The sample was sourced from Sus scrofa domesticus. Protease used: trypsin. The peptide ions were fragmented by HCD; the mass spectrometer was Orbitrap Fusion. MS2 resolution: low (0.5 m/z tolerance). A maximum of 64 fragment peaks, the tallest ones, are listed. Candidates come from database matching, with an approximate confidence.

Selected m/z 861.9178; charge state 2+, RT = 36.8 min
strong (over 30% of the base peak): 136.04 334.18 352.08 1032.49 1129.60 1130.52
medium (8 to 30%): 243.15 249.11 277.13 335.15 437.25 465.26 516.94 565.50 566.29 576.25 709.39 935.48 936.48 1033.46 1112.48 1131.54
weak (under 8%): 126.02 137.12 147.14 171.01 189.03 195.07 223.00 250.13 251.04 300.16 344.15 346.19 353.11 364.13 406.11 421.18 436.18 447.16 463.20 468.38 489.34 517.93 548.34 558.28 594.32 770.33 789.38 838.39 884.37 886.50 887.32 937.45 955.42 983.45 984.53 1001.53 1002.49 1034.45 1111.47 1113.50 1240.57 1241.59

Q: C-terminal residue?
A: Residue: lysine (K).

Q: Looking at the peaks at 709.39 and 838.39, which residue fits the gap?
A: Here the gap is 129.00, a match for glutamate (E) with its residue mass of 129.04.

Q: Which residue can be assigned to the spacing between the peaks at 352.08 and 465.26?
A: The interval measures 113.18 and matches leucine or isoleucine (L/I), residue mass 113.08.

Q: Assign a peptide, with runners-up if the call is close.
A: {"TSYLEPPPEGYENVK": 0.99}

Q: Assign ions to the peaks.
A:
147.14 y1 +K
489.34 y4 +ENV
709.39 y6 +GY
838.39 y7 +E
935.48 y8 +P
468.38 y8++
1032.49 y9 +P
516.94 y9++
1129.60 y10 +P
565.50 y10++
189.03 b2 +TS
352.08 b3 +Y
465.26 b4 +L
594.32 b5 +E
1112.48 y10-NH3
1240.57 y11-H2O
1241.59 y11-NH3
171.01 b2-H2O
334.18 b3-H2O
447.16 b4-H2O
576.25 b5-H2O
770.33 b7-H2O
437.25 a4
136.04 immonium Y
353.11 b3 iso1
936.48 y8 iso1
1033.46 y9 iso1
1113.50 y10-NH3 iso1
1130.52 y10 iso1